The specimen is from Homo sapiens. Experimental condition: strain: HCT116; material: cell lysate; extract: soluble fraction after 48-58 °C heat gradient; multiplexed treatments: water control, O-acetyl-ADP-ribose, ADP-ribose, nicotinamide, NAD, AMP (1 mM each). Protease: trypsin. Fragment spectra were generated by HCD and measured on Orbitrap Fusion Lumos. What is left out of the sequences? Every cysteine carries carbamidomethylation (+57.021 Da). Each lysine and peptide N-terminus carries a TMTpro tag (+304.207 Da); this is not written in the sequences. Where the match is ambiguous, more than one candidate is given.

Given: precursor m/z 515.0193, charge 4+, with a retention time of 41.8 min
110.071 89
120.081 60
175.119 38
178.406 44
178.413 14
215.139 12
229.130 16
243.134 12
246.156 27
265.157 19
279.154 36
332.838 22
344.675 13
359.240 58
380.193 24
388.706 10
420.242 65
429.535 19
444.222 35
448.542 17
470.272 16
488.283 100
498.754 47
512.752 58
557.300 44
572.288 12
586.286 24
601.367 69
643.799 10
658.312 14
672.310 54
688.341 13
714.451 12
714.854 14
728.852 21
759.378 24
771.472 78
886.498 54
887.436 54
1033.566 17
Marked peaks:
- imm(H), 110.071
- imm(F), 120.081
- y1, 175.119
- LE-CO internal, 215.139
- y2-NH3, 229.130
- LE internal, 243.134
- y2, 246.156
- b2^2, 279.154
- b3^2, 344.675
- y3, 359.240
- b4^2, 380.193
- b1, 420.242
- b8^3, 429.535
- b5^2, 444.222
- b9^3, 448.542
- y4-H2O, 470.272
- y4, 488.283
- b6^2, 512.752
- b2, 557.300
- b7^2, 586.286
- y5, 601.367
- b8^2, 643.799
- b9^2, 672.310
- b3, 688.341
- y6, 714.451
- b10^2, 728.852
- b4, 759.378
- y7, 771.472
- y8, 886.498
- b5, 887.436
- y9, 1033.566
Best candidate: DHMAQHFN(+0.98)GLLEIAR, near certain
PTMs: deamidation on N8; Formula: C84[13C]7H142N24[15N]2O26S; Monoisotopic mass: 2056.0485 Da; Precursor mass error: -0.2 ppm; Cleavages seen: 14 of 14; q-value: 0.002; Taxon: Homo sapiens; Observed mass: 2056.048 Da; Stretches of unproven order: none